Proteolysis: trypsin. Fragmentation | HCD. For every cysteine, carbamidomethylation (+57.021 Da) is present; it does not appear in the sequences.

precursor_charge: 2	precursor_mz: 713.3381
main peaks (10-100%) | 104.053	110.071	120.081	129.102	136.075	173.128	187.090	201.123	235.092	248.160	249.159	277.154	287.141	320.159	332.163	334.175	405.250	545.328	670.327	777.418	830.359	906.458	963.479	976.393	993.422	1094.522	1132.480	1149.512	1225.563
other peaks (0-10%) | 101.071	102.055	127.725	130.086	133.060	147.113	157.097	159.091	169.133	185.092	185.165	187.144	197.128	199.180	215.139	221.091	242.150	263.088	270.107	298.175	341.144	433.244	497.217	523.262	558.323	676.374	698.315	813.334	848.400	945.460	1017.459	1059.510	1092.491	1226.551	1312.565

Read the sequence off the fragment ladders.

Given a precursor m/z of 713.3381 and a charge of 2+, the neutral mass equals 1424.662 Da.

Reading from the C-terminal end, the y series starts at water plus a proton (19.018):
y1 133.060: +114.042 = N
y ion 523.262: +390.202 = a gap of unknown composition
y ion 670.327: +147.065 = F
y ion 830.359: +160.032 = C(+57.02)
y ion 993.422: +163.063 = Y
y ion 1092.491: +99.069 = V
y ion 1149.512: +57.021 = G
y ion 1312.565: +163.053 = Y
The gap from the last y ion to the whole peptide (MH+) is 113.10, which corresponds to L/I

b-ion ladder, read starting at the N-terminus, from a single proton (1.007):
b2 277.154: +276.147 = possibly L/I + Y
b3 334.175: +57.021 = G
b4 433.244: +99.069 = V
b ion 1059.510: +626.266 = a gap of unknown composition
Whole peptide (MH+, less water) minus the last b ion: 348.15 = a gap of unknown composition

Joining the ladders at b 1059.510 and y 523.262: 156.10 = R
Joining the ladders at b 1059.510 and y 133.060: 234.11 = possibly A + Y, or F + S, or H + P

That gives LYGVYCFR{234.11}N; these steps do not settle the rest. Mass does not tell L from I, so L stands for either.

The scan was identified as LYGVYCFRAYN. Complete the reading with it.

- AY: calculated 234.100, observed 234.11
Total: 1424.655 Da calculated, 1424.662 Da from the precursor.

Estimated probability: 90%
Interpreted peaks:
  120.081 Imm-F
  129.102 int(GV-CO)
  133.060 y1
  136.075 Imm-Y
  157.097 int(GV)
  221.091 int(YG)
  249.159 a2
  277.154 b2
  320.159 int(YGV)
  334.175 b3
  405.250 a4
  433.244 b4
  497.217 y7 2+
  523.262 y4
  670.327 y5
  813.334 y6-NH3
  830.359 y6
  976.393 y7-NH3
  993.422 y7
  1059.510 b8
  1092.491 y8
  1132.480 y9-NH3
  1149.512 y9
  1312.565 y10